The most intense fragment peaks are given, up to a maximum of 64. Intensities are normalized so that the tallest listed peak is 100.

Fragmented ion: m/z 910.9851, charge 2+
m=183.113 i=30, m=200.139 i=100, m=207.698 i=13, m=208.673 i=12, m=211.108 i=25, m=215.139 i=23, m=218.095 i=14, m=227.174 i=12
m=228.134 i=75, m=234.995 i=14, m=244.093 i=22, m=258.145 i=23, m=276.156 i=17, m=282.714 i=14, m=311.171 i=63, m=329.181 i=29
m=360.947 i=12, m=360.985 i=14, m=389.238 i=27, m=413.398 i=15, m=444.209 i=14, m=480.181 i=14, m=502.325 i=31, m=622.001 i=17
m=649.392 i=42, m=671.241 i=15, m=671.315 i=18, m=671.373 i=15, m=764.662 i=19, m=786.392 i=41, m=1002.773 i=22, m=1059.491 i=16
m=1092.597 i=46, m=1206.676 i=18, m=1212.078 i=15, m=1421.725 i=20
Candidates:
1) NLTASEITDQVFLLEK (99%)
Calculated monoisotopic mass: 1819.9567 Da
Error: -0.6 ppm
Share of listed intensity explained: 62%
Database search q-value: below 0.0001
From protein: Probable dual-specificity RNA methyltransferase RlmN (rlmN, Q8KD71)
Measured neutral mass: 1819.956 Da
Peak annotations:
276.156 → y2
389.238 → y3
502.325 → y4
649.392 → y5
1092.597 → y9
1421.725 → y12
228.134 → b2
329.181 → b3
258.145 → y2-H2O
211.108 → b2-NH3
311.171 → b3-H2O
200.139 → a2
215.139 → internal LT
227.174 → internal LL
244.093 → internal DQ
444.209 → internal TDQV

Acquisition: Species of origin: Chlorobaculum tepidum TLS. Sample conditions: material: whole cell lysate; time: 40 hours post incubation. Proteins were digested with trypsin. Frag. method: HCD.